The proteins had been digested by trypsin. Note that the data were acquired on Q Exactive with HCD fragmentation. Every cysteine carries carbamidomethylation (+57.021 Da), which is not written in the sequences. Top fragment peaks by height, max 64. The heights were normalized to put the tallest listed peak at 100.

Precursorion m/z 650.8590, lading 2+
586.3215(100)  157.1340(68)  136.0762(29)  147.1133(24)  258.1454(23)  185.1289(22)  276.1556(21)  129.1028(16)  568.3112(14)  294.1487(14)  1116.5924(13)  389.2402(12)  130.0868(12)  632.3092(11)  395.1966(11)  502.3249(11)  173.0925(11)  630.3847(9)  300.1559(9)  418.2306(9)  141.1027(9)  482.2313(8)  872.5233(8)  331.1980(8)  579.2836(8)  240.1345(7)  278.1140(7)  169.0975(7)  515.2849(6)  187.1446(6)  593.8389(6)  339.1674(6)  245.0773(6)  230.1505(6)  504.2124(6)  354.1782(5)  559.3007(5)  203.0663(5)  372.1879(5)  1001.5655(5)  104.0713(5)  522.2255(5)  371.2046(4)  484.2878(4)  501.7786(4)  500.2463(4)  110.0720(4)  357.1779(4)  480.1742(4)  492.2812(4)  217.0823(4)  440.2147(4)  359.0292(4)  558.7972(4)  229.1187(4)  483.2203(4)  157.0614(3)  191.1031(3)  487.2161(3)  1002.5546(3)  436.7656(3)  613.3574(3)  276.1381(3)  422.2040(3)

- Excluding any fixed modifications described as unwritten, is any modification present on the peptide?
  Yes, the following: a diglycine remnant of ubiquitin on K5.

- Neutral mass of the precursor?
  The expression (m/z − 1.00728) × 2 evaluates to 1299.703 Da.

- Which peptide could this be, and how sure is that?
  * ALDEK(gg)QLIEK (99%)

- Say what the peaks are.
  157.1340 -> a2+, 147.1133 -> y1+, 258.1454 -> y2-H2O+, 185.1289 -> b2+, 276.1556 -> y2+, 129.1028 -> y1-H2O+, 1116.5924 -> y8+, 389.2402 -> y3+, 130.0868 -> y1-NH3+, 502.3249 -> y4+, 630.3847 -> y5+, 300.1559 -> b3+, 872.5233 -> y6+, 1001.5655 -> y7+, 484.2878 -> int K(gg)QL, 500.2463 -> int EK(gg)Q, 492.2812 -> y7-H2O++, 558.7972 -> y8++, 487.2161 -> int DEK(gg), 436.7656 -> y6++, 613.3574 -> y5-NH3+

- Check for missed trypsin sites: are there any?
  There are none.